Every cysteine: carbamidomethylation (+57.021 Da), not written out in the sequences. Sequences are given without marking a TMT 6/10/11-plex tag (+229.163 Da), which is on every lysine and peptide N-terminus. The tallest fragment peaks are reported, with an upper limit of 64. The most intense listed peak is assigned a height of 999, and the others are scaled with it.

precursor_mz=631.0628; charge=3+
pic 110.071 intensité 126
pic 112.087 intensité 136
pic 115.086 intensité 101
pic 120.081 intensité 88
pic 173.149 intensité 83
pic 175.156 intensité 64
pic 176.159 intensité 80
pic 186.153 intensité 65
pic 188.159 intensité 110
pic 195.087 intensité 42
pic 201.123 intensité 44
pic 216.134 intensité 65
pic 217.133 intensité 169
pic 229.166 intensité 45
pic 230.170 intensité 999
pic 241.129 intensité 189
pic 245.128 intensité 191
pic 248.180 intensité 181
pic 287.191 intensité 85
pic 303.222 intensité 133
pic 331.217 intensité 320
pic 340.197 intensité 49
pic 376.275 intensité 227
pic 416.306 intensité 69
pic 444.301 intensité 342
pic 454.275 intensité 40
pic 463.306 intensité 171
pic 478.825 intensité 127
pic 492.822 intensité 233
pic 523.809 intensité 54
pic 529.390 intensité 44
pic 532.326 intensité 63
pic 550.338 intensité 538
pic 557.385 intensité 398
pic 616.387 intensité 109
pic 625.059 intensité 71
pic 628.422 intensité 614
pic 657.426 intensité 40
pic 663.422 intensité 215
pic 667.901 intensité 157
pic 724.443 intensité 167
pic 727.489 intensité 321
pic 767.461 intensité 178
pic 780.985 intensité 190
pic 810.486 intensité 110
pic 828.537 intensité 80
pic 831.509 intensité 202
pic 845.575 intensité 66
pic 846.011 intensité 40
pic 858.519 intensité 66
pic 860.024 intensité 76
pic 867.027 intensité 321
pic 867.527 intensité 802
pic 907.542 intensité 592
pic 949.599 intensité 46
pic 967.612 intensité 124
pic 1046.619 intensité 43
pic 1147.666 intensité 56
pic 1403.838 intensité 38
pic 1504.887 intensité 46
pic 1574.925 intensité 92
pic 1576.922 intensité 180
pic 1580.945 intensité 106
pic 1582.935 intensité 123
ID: TLLAVTRPFISSK (about even) or TILAVTRPFISSK (about even)
Precursor neutral mass: 1890.167 Da
Annotated peaks, taking the likeliest candidate:
pic 110.071 intensité 126 <?>
pic 112.087 intensité 136 <imm R-NH3>
pic 115.086 intensité 101 <?>
pic 120.081 intensité 88 <imm F>
pic 173.149 intensité 83 <?>
pic 175.156 intensité 64 <?>
pic 176.159 intensité 80 <?>
pic 186.153 intensité 65 <?>
pic 188.159 intensité 110 <?>
pic 195.087 intensité 42 <?>
pic 201.123 intensité 44 <VT internal>
pic 216.134 intensité 65 <?>
pic 217.133 intensité 169 <PF-CO internal>
pic 229.166 intensité 45 <?>
pic 230.170 intensité 999 <whole tag>
pic 241.129 intensité 189 <?>
pic 245.128 intensité 191 <PF internal>
pic 248.180 intensité 181 <?>
pic 287.191 intensité 85 <?>
pic 303.222 intensité 133 <a1>
pic 331.217 intensité 320 <b1>
pic 340.197 intensité 49 <?>
pic 376.275 intensité 227 <y1>
pic 416.306 intensité 69 <a2>
pic 444.301 intensité 342 <b2>
pic 454.275 intensité 40 <y6^2>
pic 463.306 intensité 171 <y2>
pic 478.825 intensité 127 <?>
pic 492.822 intensité 233 <b7^2>
pic 523.809 intensité 54 <y7-NH3^2>
pic 529.390 intensité 44 <a3>
pic 532.326 intensité 63 <y7^2>
pic 550.338 intensité 538 <y3>
pic 557.385 intensité 398 <b3>
pic 616.387 intensité 109 <?>
pic 625.059 intensité 71 <parent-H2O^3>
pic 628.422 intensité 614 <b4>
pic 657.426 intensité 40 <?>
pic 663.422 intensité 215 <y4>
pic 667.901 intensité 157 <y10^2>
pic 724.443 intensité 167 <y11^2>
pic 727.489 intensité 321 <b5>
pic 767.461 intensité 178 <?>
pic 780.985 intensité 190 <y12^2>
pic 810.486 intensité 110 <y5>
pic 828.537 intensité 80 <b6>
pic 831.509 intensité 202 <?>
pic 845.575 intensité 66 <?>
pic 846.011 intensité 40 <?>
pic 858.519 intensité 66 <?>
pic 860.024 intensité 76 <?>
pic 867.027 intensité 321 <?>
pic 867.527 intensité 802 <?>
pic 907.542 intensité 592 <y6>
pic 949.599 intensité 46 <?>
pic 967.612 intensité 124 <b7-NH3>
pic 1046.619 intensité 43 <y7-NH3>
pic 1147.666 intensité 56 <y8-NH3>
pic 1403.838 intensité 38 <?>
pic 1504.887 intensité 46 <?>
pic 1574.925 intensité 92 <?>
pic 1576.922 intensité 180 <?>
pic 1580.945 intensité 106 <?>
pic 1582.935 intensité 123 <?>

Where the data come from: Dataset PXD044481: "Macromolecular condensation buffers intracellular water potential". organism=Mus musculus. Experimental condition: material: primary lung fibroblasts; tmt channels: control, hypoosmotic, hyperosmotic, low temperature, high temperature (duplicates) mixed in one run. The proteins were cleaved with trypsin. Spectra were acquired by HCD fragmentation; the instrument was Q Exactive.